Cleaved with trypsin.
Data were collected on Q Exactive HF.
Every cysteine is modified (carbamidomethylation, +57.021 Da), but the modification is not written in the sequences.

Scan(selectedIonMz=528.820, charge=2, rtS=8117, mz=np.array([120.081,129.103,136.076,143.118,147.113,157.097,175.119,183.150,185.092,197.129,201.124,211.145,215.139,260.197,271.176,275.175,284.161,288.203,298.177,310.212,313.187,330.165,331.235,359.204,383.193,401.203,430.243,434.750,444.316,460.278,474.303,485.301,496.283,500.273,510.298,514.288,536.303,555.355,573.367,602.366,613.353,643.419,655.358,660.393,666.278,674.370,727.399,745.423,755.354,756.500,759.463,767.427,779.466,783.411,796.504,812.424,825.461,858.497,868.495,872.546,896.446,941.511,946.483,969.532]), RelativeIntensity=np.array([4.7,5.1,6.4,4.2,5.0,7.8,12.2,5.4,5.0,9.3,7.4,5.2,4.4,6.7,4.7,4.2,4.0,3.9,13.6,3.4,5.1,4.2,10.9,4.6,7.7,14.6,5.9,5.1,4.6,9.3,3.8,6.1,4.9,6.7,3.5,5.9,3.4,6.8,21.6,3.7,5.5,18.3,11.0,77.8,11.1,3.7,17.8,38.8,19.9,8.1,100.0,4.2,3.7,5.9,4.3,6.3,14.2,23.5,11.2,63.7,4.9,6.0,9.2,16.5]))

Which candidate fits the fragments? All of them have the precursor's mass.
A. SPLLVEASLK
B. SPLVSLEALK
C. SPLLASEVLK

B, which is SPLVSLEALK. Matched b and y ions: 7 for A, 11 for B and 7 for C.

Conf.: 0.99
Peaks accounted for: {"y1-H2O": 129.10, "y1": 147.11, "a2": 157.10, "internal-PL-CO": 183.15, "b2": 185.09, "internal-SL": 201.12, "internal-PL": 211.15, "y2": 260.20, "b3": 298.18, "internal-PLV": 310.21, "internal-SLE": 330.17, "y3": 331.24, "internal-SLEA": 401.20, "y4": 460.28, "y9²⁺": 485.30, "y5-H2O": 555.36, "y5": 573.37, "y6": 660.39, "y7": 759.46, "y8": 872.55}